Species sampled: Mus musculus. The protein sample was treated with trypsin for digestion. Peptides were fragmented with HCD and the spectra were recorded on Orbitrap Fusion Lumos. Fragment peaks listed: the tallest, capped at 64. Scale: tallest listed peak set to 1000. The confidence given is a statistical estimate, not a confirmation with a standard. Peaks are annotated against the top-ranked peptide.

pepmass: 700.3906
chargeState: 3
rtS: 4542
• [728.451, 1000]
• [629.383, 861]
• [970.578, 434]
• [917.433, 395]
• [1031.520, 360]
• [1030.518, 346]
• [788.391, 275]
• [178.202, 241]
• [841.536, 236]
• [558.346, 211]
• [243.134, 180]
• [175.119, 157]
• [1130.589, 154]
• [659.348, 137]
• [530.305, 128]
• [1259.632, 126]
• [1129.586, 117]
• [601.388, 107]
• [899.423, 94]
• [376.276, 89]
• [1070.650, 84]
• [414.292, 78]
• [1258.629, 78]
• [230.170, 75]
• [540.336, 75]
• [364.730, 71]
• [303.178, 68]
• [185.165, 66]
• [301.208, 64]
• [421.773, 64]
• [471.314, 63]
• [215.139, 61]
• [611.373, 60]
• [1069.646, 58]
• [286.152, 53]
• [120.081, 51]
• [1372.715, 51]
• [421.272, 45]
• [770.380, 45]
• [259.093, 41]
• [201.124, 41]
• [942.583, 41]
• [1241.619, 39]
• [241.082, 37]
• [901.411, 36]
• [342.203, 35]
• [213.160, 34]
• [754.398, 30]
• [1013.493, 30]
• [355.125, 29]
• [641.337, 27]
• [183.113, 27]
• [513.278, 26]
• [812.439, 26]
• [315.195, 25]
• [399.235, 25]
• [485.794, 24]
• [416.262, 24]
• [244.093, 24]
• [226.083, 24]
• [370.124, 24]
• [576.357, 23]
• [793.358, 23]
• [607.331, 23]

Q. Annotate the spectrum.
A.
ion	m/z
y1	175.12
y2	303.18
y3	416.26
y4	530.31
y5	659.35
y6	788.39
y7	917.43
y8	1030.52
y9	1129.59
y10	1258.63
b1	301.21
b2	414.29
b3	471.31
b4	558.35
b5	629.38
b6	728.45
b7	841.54
b8	970.58
b9	1069.65
y2-17	286.15
y3-17	399.24
y4-17	513.28
y5-18	641.34
y6-18	770.38
y7-18	899.42
y8-17	1013.49
b4-18	540.34
b5-18	611.37
a5	601.39
a8	942.58
int. VL-28	185.17
int. VL	213.16
int. LE-28	215.14
int. EN-18	226.08
int. EE-18	241.08
int. LE	243.13
int. EN	244.09
int. EE	259.09
int. VLE	342.20
tag ion	230.17
y8+i	1031.52
y9+i	1130.59

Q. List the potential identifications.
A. (tmt)-AIGSAVLEVIEEENLQR, 99%

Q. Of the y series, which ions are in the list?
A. y1, y2, y3, y4, y5, y6, y7, y8, y9 and y10.

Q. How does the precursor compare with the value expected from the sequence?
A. Since the calculated m/z is 700.3897, the error works out to +1.3 ppm.